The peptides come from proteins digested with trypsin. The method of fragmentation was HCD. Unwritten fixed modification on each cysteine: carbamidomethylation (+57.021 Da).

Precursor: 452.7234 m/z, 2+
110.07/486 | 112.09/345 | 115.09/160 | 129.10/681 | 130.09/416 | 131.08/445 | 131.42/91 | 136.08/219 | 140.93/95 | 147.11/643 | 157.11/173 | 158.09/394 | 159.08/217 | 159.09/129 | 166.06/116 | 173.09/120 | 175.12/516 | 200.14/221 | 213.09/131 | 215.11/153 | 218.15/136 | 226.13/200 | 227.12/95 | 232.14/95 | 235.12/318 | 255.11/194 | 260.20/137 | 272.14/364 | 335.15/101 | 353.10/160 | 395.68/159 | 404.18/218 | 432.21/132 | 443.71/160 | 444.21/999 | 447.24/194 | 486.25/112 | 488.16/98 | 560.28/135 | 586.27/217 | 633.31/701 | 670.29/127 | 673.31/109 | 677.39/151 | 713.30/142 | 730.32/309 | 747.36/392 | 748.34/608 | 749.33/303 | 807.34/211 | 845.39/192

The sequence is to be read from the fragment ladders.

The precursor ion at m/z 452.7234 carries charge 2+, so its neutral mass is 903.432 Da.

We read the y series from the C-terminus, starting from water plus a proton (19.018):
y1 175.12: +156.10 = R
y2 232.14: +57.02 = G
y4 447.24: +215.10 = a gap that may be N + T, or Q + S (this step gives no order)
y5 633.31: +186.07 = W
y6 748.34: +115.03 = D
Remainder from the last y ion to MH+: 156.10 = R

The b ions, taken from the N-terminus, build up from a proton (1.007):
b2 272.14: +271.13 = a gap that may be D + R (this step gives no order)
b4 586.27: +314.13 = a gap that may be Q + W (this step gives no order)
b5 673.31: +87.04 = S
b6 730.32: +57.01 = G
Last b ion to whole peptide (MH+, less water): 156.11 = R

Between the cleavages of b 586.27 and y 447.24, by the precursor mass: 128.06 = Q

The match is RDWQSGR (calculated mass 903.431 Da).

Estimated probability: 0.99
Ion assignments: [(112.09, "immonium R-NH3"), (157.11, "y1-H2O"), (158.09, "y1-NH3"), (159.09, "immonium W"), (175.12, "y1"), (215.11, "y2-NH3"), (232.14, "y2"), (255.11, "b2-NH3"), (272.14, "b2"), (443.71, "prec-H2O^2"), (444.21, "prec-NH3^2"), (447.24, "y4"), (586.27, "b4"), (633.31, "y5"), (673.31, "b5"), (713.30, "b6-NH3"), (730.32, "b6"), (748.34, "y6")]